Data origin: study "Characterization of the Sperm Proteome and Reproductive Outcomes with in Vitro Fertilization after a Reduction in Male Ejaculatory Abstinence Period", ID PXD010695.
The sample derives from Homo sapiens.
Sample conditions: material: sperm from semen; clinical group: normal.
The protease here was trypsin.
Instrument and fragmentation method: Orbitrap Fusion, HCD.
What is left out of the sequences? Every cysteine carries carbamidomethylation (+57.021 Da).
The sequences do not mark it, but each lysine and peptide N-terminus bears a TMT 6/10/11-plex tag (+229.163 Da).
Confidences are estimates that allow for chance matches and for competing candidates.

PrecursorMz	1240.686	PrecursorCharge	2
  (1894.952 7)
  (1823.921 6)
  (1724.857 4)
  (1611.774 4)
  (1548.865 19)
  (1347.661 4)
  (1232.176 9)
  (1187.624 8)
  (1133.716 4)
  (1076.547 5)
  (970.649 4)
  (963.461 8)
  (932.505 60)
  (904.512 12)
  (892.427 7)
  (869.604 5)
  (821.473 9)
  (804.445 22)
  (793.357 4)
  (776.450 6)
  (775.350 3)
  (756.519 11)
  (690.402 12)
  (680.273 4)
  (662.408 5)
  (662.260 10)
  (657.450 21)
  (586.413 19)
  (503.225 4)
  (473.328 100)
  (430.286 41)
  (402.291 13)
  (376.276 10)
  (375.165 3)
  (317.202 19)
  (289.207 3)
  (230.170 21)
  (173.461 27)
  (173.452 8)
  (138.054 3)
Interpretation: SLPYNQPGTCYTLVALPK
How sure: 99%
Not ruled out: none
PTMs: only the fixed ones; Molecular formula: C108[13C]8H184N24[15N]2O31S; Monoisotopic mass: 2479.3551 Da; Intensity explained: 85%; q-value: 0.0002; Source protein: Coatomer subunit gamma-1 (COPG1, Q9Y678)
Explained peaks: y2 at 473.328 | b6 at 932.505 | b2 at 430.286 | b5 at 804.445 | intact tag at 230.170 | y4 at 657.450 | y3 at 586.413 | y12 at 1548.865 | b1 at 317.202 | a2 at 402.291 | a6 at 904.512 | b4 at 690.402 | y5 at 756.519 | y1 at 376.276 | precursor-NH3++ at 1232.176 | b9 at 1187.624 | b15 at 1894.952 | b14 at 1823.921 | a5 at 776.450 | y6 at 869.604 | a4 at 662.408 | internal PGTCYT at 680.273 | internal PYNQ at 503.225 | b12 at 1611.774 | b10 at 1347.661 | y8 at 1133.716 | b13 at 1724.857 | y7 at 970.649 | a1 at 289.207 | internal PYN at 375.165